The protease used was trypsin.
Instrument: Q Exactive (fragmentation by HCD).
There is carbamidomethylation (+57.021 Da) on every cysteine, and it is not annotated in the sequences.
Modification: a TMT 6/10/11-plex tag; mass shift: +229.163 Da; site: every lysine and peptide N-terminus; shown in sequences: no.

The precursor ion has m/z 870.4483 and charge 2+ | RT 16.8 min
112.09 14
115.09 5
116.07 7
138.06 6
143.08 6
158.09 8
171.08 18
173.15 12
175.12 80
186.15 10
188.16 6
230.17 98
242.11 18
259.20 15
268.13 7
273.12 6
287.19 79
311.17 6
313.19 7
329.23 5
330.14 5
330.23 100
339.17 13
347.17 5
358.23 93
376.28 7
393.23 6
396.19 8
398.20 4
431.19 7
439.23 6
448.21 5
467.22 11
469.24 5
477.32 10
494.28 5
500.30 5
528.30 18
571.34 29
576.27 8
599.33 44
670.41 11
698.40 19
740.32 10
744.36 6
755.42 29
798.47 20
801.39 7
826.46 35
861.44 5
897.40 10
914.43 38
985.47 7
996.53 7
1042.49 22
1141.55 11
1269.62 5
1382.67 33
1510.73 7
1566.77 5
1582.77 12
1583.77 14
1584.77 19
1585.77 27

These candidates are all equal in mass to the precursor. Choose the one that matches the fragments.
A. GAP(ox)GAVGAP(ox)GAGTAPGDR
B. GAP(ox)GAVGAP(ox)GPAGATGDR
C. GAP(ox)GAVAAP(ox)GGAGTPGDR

B; GAP(ox)GAVGAP(ox)GPAGATGDR. Ion matches (b and y): 18 for A, 20 for B and 11 for C.

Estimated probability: 90%
Fragment ions:
m/z 112.09: immonium R-NH3
m/z 143.08: internal P(ox)G-CO
m/z 158.09: y1-NH3
m/z 171.08: internal P(ox)G
m/z 175.12: y1
m/z 230.17: whole tag
m/z 242.11: internal AP(ox)G
m/z 259.20: a1
m/z 268.13: internal P(ox)GP
m/z 273.12: y2-NH3
m/z 287.19: b1
m/z 330.14: y3-NH3
m/z 330.23: a2
m/z 339.17: internal AP(ox)GP
m/z 347.17: y3
m/z 358.23: b2
m/z 396.19: internal P(ox)GPAG
m/z 398.20: internal P(ox)GAVG
m/z 431.19: y4-NH3
m/z 448.21: y4
m/z 467.22: internal P(ox)GPAGA
m/z 469.24: internal P(ox)GAVGA
m/z 500.30: a4
m/z 528.30: b4
m/z 571.34: a5
m/z 576.27: y6
m/z 599.33: b5
m/z 670.41: a6
m/z 698.40: b6
m/z 744.36: y8
m/z 755.42: b7
m/z 798.47: a8
m/z 801.39: y9
m/z 826.46: b8
m/z 861.44: prec-H2O++
m/z 897.40: y10-NH3
m/z 914.43: y10
m/z 985.47: y11
m/z 996.53: b10
m/z 1042.49: y12
m/z 1141.55: y13
m/z 1269.62: y15
m/z 1382.67: y16